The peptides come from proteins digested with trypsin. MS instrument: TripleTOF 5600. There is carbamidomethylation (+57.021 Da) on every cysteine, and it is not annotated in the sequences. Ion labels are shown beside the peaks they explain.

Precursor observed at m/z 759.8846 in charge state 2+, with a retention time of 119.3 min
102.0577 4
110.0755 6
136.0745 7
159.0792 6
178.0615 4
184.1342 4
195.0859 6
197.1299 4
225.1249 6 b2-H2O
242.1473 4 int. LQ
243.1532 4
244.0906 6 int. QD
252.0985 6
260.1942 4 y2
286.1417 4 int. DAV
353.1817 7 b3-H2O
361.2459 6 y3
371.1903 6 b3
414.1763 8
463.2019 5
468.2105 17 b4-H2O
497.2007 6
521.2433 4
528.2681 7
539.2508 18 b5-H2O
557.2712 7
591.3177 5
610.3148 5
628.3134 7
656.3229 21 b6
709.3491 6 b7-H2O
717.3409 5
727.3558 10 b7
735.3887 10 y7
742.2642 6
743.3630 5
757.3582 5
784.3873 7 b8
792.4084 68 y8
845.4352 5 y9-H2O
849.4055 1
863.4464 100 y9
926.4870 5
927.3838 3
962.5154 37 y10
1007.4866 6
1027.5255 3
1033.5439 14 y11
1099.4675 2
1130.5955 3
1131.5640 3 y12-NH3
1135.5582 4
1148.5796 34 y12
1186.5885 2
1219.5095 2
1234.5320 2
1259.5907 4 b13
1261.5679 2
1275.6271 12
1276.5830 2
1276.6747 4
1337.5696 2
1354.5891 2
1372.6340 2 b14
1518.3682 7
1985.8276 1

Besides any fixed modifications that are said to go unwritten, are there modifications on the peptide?
None to report.

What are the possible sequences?
ELQDAVAGGSTETIK
Match confidence: 0.99

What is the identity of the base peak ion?
That's y9 at m/z 863.4464, in other words the last 9 residues (AGGSTETIK), charge 1+.

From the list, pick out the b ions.
b3, b6, b7, b8, b13 and b14.